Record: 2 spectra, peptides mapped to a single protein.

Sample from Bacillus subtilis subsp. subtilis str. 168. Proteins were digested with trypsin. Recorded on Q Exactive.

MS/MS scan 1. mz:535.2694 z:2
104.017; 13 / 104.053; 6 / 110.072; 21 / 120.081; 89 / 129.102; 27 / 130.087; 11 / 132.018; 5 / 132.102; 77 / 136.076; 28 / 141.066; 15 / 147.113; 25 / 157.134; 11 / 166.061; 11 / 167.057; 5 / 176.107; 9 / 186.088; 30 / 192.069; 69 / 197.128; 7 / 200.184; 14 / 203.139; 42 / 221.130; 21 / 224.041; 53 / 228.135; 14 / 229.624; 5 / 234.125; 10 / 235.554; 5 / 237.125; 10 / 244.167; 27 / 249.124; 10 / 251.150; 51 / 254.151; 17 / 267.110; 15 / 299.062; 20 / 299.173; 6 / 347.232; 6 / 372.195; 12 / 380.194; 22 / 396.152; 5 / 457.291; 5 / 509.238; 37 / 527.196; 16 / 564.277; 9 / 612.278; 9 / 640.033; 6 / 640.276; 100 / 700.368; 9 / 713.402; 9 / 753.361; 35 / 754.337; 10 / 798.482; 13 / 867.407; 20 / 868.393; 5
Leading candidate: IHEEMINAL (confident)
Annotated peaks:
mz,ion
104.053,immonium M
110.072,immonium H
132.102,y1
203.139,y2
251.150,b2
299.173,y3-H2O
380.194,b3
396.152,int HEE
509.238,b4
527.196,int HEEM
612.278,a5
640.276,b5
753.361,b6
867.407,b7

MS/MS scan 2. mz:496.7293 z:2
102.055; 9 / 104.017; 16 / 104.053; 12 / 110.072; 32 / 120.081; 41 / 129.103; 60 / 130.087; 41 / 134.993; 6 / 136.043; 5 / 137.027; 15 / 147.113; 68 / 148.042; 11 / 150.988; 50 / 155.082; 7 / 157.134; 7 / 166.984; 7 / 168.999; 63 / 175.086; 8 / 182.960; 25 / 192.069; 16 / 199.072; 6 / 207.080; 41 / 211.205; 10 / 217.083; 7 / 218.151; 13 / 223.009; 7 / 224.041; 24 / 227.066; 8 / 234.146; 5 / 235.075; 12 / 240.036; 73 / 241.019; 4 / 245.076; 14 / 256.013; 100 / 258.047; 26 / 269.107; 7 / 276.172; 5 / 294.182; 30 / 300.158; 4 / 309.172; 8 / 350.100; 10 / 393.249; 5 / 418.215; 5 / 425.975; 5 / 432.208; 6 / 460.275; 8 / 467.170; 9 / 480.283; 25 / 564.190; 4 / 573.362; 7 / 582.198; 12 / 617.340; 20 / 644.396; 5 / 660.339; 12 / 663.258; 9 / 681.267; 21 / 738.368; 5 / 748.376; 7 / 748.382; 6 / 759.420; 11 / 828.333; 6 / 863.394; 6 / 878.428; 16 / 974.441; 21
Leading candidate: EDMHSVFK (confident)
Annotated peaks:
mz,ion
102.055,a1
104.053,immonium M
110.072,immonium H
120.081,immonium F
129.103,y1-H2O
130.087,y1-NH3
147.113,y1
217.083,a2
227.066,b2-H2O
245.076,b2
276.172,y2-H2O
294.182,y2
309.172,y5^2
393.249,y3
432.208,y7^2
480.283,y4
582.198,b5-H2O
617.340,y5
681.267,b6-H2O
748.382,y6
828.333,b7-H2O

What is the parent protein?
Aspartate ammonia-lyase (ansB, P26899).

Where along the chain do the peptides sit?
IHEEMINAL (44-52), EDMHSVFK (168-175).

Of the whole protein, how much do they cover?
4% coverage, from 17 of 475 residues.